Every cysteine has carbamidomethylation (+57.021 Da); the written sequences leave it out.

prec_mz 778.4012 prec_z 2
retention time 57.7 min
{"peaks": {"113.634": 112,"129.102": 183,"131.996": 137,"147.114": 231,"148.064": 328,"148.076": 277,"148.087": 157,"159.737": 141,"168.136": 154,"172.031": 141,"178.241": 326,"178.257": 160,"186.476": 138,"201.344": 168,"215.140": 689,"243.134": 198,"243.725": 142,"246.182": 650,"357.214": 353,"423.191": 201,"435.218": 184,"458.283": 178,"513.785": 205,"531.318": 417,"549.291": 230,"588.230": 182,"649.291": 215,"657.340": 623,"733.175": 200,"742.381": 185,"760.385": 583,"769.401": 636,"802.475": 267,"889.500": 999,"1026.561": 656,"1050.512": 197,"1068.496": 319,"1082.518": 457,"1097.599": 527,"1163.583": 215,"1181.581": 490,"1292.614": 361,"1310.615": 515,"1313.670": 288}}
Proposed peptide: EISEAHSGTIGVEVK
Chance of being right: 0.99
PTMs: none | Molecular formula: C66H110N18O25 | Matched intensity: 65% | Bond coverage: 10 of 14 | From protein: Intermediate filament protein ifb-2 (ifb-2, Q19286) | Residues: 99-113 | Protein's organism: Caenorhabditis elegans | Order taken from the database: E1-I2, S3-E4, G8-I10
Peak identities: 147.114 (y1) | 246.182 (y2) | 531.318 (y5) | 802.475 (y8) | 889.500 (y9) | 1026.561 (y10) | 513.785 (y10^2+) | 1097.599 (y11) | 1313.670 (y13) | 657.340 (y13^2+) | 243.134 (b2) | 1082.518 (b11) | 1181.581 (b12) | 1310.615 (b13) | 129.102 (y1-18) | 357.214 (y3-18) | 649.291 (b6-18) | 1163.583 (b12-18) | 1292.614 (b13-18) | 215.140 (a2) | 769.401 (precursor-18^2+)

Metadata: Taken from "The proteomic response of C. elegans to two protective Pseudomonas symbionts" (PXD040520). The sample originates from Caenorhabditis elegans. Proteins were subjected to digestion with trypsin. Spectra were acquired by HCD fragmentation; the instrument was Orbitrap Fusion Lumos.